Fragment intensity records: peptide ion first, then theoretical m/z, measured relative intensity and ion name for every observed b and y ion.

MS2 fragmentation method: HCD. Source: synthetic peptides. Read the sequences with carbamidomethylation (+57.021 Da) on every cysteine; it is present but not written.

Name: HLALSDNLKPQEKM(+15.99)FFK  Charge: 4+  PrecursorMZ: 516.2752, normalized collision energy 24
147.113 67 y1
251.150 67 b2
294.181 11 y2
322.187 18 b3
435.271 27 b4
475.923 57 y11+++
514.266 21 y12+++
522.303 24 b5
535.771 68 y8++
541.284 24 b14+++
543.276 14 y13+++
580.971 28 y14+++
588.285 14 y4
590.307 15 b15+++
599.818 51 y9++
604.650 100 y15+++
609.336 15 b11++
637.330 42 b6
639.329 12 b16+++
642.345 51 y16+++
656.360 36 y10++
673.857 32 b12++
713.382 32 y11++
716.380 18 y5
737.904 15 b13++
751.373 22 b7
770.895 23 y12++
814.411 60 y13++
864.457 21 b8

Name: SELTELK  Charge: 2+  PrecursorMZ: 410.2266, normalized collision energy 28
147.113 11 y1
217.082 58 b2
260.197 20 y2
330.166 3 b3
389.239 5 y3
431.214 1 b4
490.287 36 y4
603.371 100 y5
732.414 9 y6

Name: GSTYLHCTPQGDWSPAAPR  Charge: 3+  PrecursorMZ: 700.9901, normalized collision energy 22
256.153 42 y5++
272.172 13 y2
299.669 12 y6++
343.209 3 y3
392.709 5 y7++
414.246 5 y4
460.700 2 b8++
509.227 2 b9++
511.299 100 y5
573.256 23 b10++
591.289 52 y11++
598.331 56 y6
601.767 6 b11++
641.812 5 y12++
659.280 28 b12++
752.320 26 b13++
784.410 22 y7
790.357 8 y14++
795.836 49 b14++
819.345 2 b7
846.899 7 y15++
899.437 9 y8
920.393 39 b8
928.431 6 y16++
956.458 30 y9
978.955 5 y17++
1084.517 3 y10
1145.504 11 b10
1202.526 6 b11
1317.553 16 b12
1503.632 6 b13
1590.664 10 b14